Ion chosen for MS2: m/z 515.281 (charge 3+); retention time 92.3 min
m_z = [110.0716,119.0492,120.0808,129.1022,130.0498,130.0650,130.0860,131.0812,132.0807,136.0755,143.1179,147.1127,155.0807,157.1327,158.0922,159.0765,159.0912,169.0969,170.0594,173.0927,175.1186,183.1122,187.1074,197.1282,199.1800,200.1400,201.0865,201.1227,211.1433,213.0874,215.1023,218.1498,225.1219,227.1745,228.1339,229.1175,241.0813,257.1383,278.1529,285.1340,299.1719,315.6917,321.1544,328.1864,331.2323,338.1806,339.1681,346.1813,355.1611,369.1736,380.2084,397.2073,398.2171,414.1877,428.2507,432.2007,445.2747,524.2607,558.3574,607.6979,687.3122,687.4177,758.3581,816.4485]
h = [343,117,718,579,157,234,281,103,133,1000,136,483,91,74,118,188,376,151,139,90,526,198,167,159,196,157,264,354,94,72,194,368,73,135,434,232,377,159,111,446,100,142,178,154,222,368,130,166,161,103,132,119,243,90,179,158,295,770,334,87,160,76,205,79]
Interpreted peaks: y1 147.1127, y2 218.1498, y3 331.2323, y4 445.2747, y5 558.3574, y7 816.4485, b2 215.1023, b3 328.1864, y1-H2O 129.1022, y1-NH3 130.0860, y2-H2O 200.1400, y2-NH3 201.1227, y4-NH3 428.2507, a2 187.1074, internal NLA 299.1719
Top candidate: VDLLSAEEEINLAK - 99%
PTMs: none
Calculated monoisotopic mass: 1542.8141 Da
Explained intensity: 27%
Bonds covered: 8 of 13
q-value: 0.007
Organism: Priestia megaterium
Precursor neutral mass: 1542.821 Da

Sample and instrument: Organism of origin: Priestia megaterium NBRC 15308 = ATCC 14581. Recorded for this sample: strain: NBRC 15308 (ATCC 14581). The proteins were cleaved with trypsin. Acquired on Q Exactive.